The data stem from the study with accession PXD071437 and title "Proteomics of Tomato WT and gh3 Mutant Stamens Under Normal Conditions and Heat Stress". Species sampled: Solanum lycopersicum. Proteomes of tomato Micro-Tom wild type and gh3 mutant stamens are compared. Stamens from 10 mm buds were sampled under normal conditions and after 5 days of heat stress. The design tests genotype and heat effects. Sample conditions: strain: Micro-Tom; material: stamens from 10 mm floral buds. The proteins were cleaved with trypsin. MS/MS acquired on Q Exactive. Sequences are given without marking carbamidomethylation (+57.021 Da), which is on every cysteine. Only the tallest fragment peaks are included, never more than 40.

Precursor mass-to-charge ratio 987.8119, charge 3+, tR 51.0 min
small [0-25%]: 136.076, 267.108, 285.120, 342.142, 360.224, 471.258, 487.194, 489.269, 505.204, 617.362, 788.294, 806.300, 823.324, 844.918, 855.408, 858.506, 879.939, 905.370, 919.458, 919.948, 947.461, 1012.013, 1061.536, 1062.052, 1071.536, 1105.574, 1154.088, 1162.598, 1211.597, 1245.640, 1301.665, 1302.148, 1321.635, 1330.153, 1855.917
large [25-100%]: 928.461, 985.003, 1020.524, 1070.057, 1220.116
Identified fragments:
360.224 → y3 +NVK
489.269 → y4 +E
617.362 → y5 +K
858.506 → y7 +LQ
1245.640 → y10 +EEE
879.939 → y16++
1855.917 → y17 +P
928.461 → y17++
985.003 → y18++ +L
1020.524 → y19++ +A
1070.057 → y20++ +V
1105.574 → y21++ +A
1162.598 → y22++ +N
1220.116 → y23++ +D
1330.153 → y25++ +GY
823.324 → b9
471.258 → y4-H2O
919.458 → y17-H2O++
919.948 → y17-NH3++
1012.013 → y19-NH3++
1061.536 → y20-NH3++
1154.088 → y22-NH3++
1211.597 → y23-NH3++
1321.635 → y25-NH3++
285.120 → b4-H2O
342.142 → b5-H2O
505.204 → b6-H2O
806.300 → b9-NH3
905.370 → b10-NH3
136.076 → imm Y
Proposed sequence: GGSTGYDNAVALPAGGRGDEEELQKENVK
Est. probability: 0.99
Molecular formula: C123H197N37O48; Calculated mass: 2960.4112 Da; Share of listed intensity explained: 86%; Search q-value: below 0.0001; Neutral mass: 2960.414 Da; Order not fixed by the main ion series: G1-T4, G5-Y6, A14-D19, L23-Q24, N27-K29